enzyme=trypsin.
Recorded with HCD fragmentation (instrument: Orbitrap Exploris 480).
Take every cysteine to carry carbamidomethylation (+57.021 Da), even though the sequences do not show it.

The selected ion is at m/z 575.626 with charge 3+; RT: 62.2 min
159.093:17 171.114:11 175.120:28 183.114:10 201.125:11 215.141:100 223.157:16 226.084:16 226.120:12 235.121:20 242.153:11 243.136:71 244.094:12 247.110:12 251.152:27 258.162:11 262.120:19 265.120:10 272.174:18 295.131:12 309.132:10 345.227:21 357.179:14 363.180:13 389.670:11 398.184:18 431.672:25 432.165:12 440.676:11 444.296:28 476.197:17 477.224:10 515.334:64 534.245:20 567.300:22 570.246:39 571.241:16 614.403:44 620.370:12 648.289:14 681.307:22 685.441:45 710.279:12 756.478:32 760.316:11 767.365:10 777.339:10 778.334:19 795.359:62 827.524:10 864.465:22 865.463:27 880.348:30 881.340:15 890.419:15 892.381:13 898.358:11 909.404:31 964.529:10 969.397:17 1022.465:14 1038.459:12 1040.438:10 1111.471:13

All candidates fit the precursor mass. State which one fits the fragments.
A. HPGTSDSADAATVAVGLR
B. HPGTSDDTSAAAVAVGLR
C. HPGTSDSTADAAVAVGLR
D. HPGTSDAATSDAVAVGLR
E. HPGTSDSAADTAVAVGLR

Option B, HPGTSDDTSAAAVAVGLR. Tally of matched b and y ions: 7 for A, 14 for B, 11 for C, 9 for D and 9 for E.

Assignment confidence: confident
Peaks accounted for: 515.33: y(5), 685.44: y(7), 614.40: y(6), 756.48: y(8), 880.35: b(9)-H2O, 175.12: y(1), 444.30: y(4), 345.23: y(3), 235.12: b(2), 476.20: b(10)-H2O++, 969.40: b(10), 1111.47: b(12), 710.28: b(7), 440.68: b(9)-H2O++, 898.36: b(9), 242.15: int AAV, 827.52: y(9), 1040.44: b(11)